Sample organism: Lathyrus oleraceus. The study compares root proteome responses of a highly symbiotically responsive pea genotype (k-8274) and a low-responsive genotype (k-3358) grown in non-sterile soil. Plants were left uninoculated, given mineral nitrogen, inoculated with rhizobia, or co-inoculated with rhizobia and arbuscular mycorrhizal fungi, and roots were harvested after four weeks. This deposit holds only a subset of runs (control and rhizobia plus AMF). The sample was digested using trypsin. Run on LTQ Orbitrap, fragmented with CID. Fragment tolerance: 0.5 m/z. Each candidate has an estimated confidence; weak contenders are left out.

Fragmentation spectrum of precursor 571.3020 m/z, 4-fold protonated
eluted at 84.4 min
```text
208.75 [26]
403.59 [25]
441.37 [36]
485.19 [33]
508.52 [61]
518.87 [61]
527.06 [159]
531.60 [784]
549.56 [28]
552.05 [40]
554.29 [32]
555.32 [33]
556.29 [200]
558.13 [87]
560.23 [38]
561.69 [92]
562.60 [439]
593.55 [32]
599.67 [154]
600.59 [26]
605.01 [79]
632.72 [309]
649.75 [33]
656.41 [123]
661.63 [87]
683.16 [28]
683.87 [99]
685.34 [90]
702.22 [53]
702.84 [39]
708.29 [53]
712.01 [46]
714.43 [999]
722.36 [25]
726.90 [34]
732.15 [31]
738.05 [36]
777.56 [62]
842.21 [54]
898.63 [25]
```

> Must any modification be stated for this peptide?
No, nothing to report.

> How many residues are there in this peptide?
Its length is 22 residues.

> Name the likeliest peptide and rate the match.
{"AASSAVLETMIGEHAVSPDLKR": "firm, 99%"}

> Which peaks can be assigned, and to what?
208.75 y3(2+) | 531.60 y4 | 605.01 y11(2+) | 661.63 y12(2+) | 726.90 y13(2+) | 777.56 y14(2+) | 842.21 y15(2+) | 561.69 y15(3+) | 898.63 y16(2+) | 599.67 y16(3+) | 632.72 y17(3+) | 656.41 y18(3+) | 685.34 y19(3+) | 714.43 y20(3+)

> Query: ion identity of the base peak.
The ion at m/z 714.43 is y20(3+), corresponding to the last 20 residues (SSAVLETMIGEHAVSPDLKR), charge 3+.

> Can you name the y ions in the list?
y3, y4, y11, y12, y13, y14, y15, y16, y17, y18, y19 and y20.

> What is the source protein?
Chalcone--flavanone isomerase (CHI, P41089, Pisum sativum), residues 183 to 204; it is shared, with other genes numbering 1.